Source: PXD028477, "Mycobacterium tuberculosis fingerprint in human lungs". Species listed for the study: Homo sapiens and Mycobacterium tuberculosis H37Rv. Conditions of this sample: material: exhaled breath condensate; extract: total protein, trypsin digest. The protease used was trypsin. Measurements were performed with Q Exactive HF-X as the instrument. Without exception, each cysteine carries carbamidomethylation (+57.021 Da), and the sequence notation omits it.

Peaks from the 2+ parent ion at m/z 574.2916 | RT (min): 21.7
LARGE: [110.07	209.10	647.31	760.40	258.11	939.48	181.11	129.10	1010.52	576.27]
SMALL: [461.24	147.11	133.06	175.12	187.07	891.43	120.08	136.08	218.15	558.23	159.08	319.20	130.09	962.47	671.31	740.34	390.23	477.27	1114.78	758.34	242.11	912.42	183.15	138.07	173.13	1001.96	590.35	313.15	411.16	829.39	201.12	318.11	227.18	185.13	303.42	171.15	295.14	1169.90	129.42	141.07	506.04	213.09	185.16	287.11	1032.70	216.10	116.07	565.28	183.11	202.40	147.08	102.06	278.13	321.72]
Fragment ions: 147.11 y1, 218.15 y2, 319.20 y3, 390.23 y4, 477.27 y5, 590.35 y6, 939.48 y9, 1010.52 y10, 209.10 b2, 411.16 b4, 558.23 b5, 671.31 b6, 758.34 b7, 829.39 b8, 129.10 y1-H2O, 130.09 y1-NH3, 201.12 y2-NH3, 278.13 b3-H2O, 740.34 b7-H2O, 912.42 b9-H2O, 181.11 a2, 565.28 p-H2O^2+, 141.07 AS-H2O internal, 159.08 AS internal, 110.07 imm(H), 120.08 imm(F)
Proposed peptide: HASDFLSATAK
Probability correct: 99%
Modifications: none
Calculated mass: 1146.5669 Da
Cleavages seen: 9 of 10
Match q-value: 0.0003
From protein: Esterase LipC (lipC, P96402)
Location: 60-70
Protein's organism: Mycobacterium tuberculosis
Probably co-isolated: ADAMLADAQSR/2 at m/z 574.77, with 175.12 y1, 187.07 b2, 258.11 b3, 461.24 y4, 576.27 y5, 647.31 y6, 760.40 y7, 891.43 y8, 962.47 y9